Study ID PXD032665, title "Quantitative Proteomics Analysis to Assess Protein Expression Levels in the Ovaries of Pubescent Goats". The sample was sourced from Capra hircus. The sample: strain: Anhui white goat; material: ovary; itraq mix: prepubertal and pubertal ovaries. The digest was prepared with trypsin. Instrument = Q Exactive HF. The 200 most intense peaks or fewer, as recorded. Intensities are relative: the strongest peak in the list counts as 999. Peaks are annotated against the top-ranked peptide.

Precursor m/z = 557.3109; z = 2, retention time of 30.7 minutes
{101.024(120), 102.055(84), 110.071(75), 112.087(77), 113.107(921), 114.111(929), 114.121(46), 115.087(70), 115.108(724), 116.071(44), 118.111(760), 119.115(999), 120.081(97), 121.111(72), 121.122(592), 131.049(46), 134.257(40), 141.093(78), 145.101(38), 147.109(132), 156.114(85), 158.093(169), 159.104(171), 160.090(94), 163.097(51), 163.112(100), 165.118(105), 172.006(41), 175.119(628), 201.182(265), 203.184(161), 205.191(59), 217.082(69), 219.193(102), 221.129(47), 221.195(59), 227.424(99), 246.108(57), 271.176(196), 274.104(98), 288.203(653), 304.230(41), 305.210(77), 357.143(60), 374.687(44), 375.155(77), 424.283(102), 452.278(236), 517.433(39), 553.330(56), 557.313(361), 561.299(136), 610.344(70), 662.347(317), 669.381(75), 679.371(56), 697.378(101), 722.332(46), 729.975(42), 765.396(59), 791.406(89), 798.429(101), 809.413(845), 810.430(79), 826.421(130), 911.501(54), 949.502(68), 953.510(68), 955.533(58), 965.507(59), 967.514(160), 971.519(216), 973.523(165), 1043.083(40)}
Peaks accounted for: y1+ (175.119), y2+ (288.203), y5+ (561.299), y6+ (662.347), b1+ (452.278), b2+ (553.330), b3+ (610.344), b4+ (697.378), b5+ (826.421), y1-NH3+ (158.093), y2-NH3+ (271.176), b4-H2O+ (679.371), a1+ (424.283), a5+ (798.429), p++ (557.313), int TGS (246.108), int GSE (274.104), E immonium (102.055), R-NH3 immonium (112.087), tag ion (305.210), reporter ion (113.107), reporter ion (114.111), reporter ion (114.121), reporter ion (115.108), reporter ion (118.111), reporter ion (119.115), reporter ion (121.111), reporter ion (121.122)
Likeliest peptide: (itraq8)-FTGSEIR, very high
Modifications: an iTRAQ 8-plex tag on the N-terminus | Formula: C42[13C]7H80N13[15N]O15 | Precursor mass error: -5.4 ppm | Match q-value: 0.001 | Measured neutral mass: 1112.607 Da